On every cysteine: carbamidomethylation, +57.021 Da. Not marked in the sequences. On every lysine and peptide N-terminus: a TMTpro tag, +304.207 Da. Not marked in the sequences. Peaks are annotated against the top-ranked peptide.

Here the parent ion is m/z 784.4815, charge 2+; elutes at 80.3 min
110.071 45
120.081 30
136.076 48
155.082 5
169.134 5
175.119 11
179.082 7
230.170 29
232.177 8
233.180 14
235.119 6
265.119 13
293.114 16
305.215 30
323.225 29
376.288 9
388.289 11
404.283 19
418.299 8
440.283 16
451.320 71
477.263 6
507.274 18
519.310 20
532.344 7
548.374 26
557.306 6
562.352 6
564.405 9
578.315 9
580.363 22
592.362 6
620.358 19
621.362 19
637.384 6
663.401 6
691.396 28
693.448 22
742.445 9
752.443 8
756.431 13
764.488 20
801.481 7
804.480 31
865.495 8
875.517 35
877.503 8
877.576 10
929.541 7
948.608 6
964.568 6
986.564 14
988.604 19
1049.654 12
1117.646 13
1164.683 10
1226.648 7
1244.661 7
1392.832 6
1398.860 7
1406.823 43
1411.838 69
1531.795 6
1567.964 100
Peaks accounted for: y1 (451.32), y2 (580.36), y3 (693.45), y4 (764.49), y5 (877.58), y6 (948.61), y7 (1049.65), y8 (1164.68), b1 (404.28), b2 (519.31), b3 (620.36), b4 (691.40), b5 (804.48), b6 (875.52), b7 (988.60), b8 (1117.65), y2-H2O (562.35), a1 (376.29), a3 (592.36), a4 (663.40), parent (1567.96), intact tag (305.22)
Top hit: VDTALALEK
Certainty: 0.99
Elemental formula: C58[13C]14H124N12[15N]4O21
Calculated mass: 1566.9478 Da
Mass error: +0.4 ppm
Intensity explained: 45%
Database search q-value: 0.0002
Source protein: SH2 domain-containing adapter protein D (Shd, A0A8I6ACG0)
Measured neutral mass: 1566.948 Da

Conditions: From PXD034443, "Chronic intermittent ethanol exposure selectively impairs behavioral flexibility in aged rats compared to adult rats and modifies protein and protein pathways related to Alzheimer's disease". Taxonomy: Rattus norvegicus. Conditions of this sample: material: hippocampus; time: young adult (8 weeks old at start); tmt mix: ethanol gavage and water gavage rats; fraction: 3. The digestion used trypsin. Instrument | Q Exactive HF.